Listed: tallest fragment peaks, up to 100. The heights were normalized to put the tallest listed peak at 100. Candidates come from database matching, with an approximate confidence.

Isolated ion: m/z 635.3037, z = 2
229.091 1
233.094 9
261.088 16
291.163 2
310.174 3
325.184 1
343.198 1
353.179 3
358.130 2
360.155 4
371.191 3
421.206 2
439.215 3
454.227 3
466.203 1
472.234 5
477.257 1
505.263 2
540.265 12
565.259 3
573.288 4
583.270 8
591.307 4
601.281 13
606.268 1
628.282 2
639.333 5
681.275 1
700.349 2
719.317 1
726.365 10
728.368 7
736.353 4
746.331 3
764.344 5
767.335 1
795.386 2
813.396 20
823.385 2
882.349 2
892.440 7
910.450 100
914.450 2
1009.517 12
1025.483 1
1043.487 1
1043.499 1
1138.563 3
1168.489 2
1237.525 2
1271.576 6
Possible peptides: {"MEVPSSVTEYK": "99%"}
Modified residues: none
Molecular formula: C55H88N12O20S
Theoretical neutral mass: 1268.5959 Da
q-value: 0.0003
Protein: Mannose-6-phosphate isomerase (Mpi, Q924M7)
Position in protein: 350-360
Protein's organism: Mus musculus
Measured neutral mass: 1268.593 Da
Order not shown by the fragments: Y10-K11
Marked peaks: y2 (310.174) | y3 (439.215) | y4 (540.265) | y5 (639.333) | y6 (726.365) | y7 (813.396) | y8 (910.450) | y9 (1009.517) | y9++ (505.263) | y10 (1138.563) | b2 (261.088) | b3 (360.155) | y3-H2O (421.206) | y7-H2O (795.386) | y8-H2O (892.440) | a2 (233.094) | internal-VPSS (371.191) | internal-PSSVTE (601.281)

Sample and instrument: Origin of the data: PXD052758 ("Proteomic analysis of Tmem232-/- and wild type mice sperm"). The origin of the sample is Mus musculus. Sample details: material: sperm from caudal epididymis; time: 8 weeks old; multiplexed genotypes: Tmem232 knockout and wild type. Peptides were generated by digestion with trypsin. Data acquired on timsTOF Pro. The peak lists were processed by MaxQuant, which moves fragments of known charge to their 1+ m/z.